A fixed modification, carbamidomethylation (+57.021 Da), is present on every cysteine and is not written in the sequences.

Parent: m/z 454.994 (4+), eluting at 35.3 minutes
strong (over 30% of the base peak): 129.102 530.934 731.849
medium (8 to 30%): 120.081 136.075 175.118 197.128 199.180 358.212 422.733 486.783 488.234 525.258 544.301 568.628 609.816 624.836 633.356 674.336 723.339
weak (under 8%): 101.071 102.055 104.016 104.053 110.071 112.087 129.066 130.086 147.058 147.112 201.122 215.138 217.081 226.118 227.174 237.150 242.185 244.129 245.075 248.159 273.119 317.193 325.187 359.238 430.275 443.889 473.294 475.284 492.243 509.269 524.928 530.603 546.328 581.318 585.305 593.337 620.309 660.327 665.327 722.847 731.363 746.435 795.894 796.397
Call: ILKDEMN(deam)KEIEAARR (0.99)
Modifications: deamidation on N7 | Formula: C76H133N23O26S | Calculated mass: 1815.9513 Da | Cleavages seen: 11 of 14 | Protein's organism: Homo sapiens | Observed mass: 1815.947 Da | Stretches of unproven order: I10-E11, A12-R14
Interpreted peaks: 102.055 = immonium E, 104.053 = immonium M, 112.087 = immonium R-17, 175.118 = y1, 199.180 = a2, 217.081 = int. DE-28, 227.174 = b2, 237.150 = y4^2+, 242.185 = int. LK, 244.129 = int. KD, 245.075 = int. DE, 358.212 = y6^2+, 422.733 = y7^2+, 473.294 = y4, 486.783 = y8^2+, 488.234 = y12^3+, 530.934 = y13^3+, 544.301 = y9^2+, 568.628 = y14^3+, 585.305 = y5-17, 609.816 = y10^2+, 665.327 = y11-18^2+, 674.336 = y11^2+, 722.847 = y12-18^2+, 723.339 = y12-17^2+, 731.849 = y12^2+, 795.894 = y13^2+, 796.397 = y13^2+ isotope

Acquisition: The sample was taken from Homo sapiens. The sample: material: ejaculated spermatozoa. enzyme=trypsin. MS/MS fragmentation: HCD.